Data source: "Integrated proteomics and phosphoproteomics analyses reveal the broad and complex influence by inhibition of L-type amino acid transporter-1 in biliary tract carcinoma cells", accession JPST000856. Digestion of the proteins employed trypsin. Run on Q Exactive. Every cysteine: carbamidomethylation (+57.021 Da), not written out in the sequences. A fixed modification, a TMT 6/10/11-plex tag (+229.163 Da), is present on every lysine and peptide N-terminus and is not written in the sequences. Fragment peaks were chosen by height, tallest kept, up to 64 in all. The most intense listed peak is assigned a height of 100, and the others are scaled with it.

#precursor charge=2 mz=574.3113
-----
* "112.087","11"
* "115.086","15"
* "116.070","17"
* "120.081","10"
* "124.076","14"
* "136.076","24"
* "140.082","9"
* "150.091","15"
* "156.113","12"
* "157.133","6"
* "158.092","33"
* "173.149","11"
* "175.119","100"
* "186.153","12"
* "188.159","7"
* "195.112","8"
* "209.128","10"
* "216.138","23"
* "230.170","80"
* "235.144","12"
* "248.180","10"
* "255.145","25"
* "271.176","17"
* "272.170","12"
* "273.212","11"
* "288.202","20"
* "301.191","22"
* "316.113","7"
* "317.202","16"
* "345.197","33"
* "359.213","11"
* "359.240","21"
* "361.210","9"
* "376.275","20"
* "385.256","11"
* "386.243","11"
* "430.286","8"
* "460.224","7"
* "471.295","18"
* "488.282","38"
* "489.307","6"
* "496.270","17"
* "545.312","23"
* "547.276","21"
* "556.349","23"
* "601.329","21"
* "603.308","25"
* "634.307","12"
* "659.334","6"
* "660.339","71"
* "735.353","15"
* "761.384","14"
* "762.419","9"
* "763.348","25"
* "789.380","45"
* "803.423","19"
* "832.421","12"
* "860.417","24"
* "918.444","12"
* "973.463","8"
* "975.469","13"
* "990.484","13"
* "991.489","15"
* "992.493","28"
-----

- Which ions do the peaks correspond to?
  175.12 y1 | 230.17 tag ion | 660.34 b4 | 789.38 b5 | 488.28 y4 | 158.09 y1-NH3 | 603.31 y5 | 860.42 b6 | 545.31 b3 | 359.24 y3 | 288.20 y2 | 271.18 y2-NH3 | 317.20 b1 | 761.38 a5 | 832.42 a6 | 112.09 imm R-NH3 | 430.29 b2 | 316.11 internal DEA

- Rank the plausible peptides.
  SIDDEALR (prob. 0.99)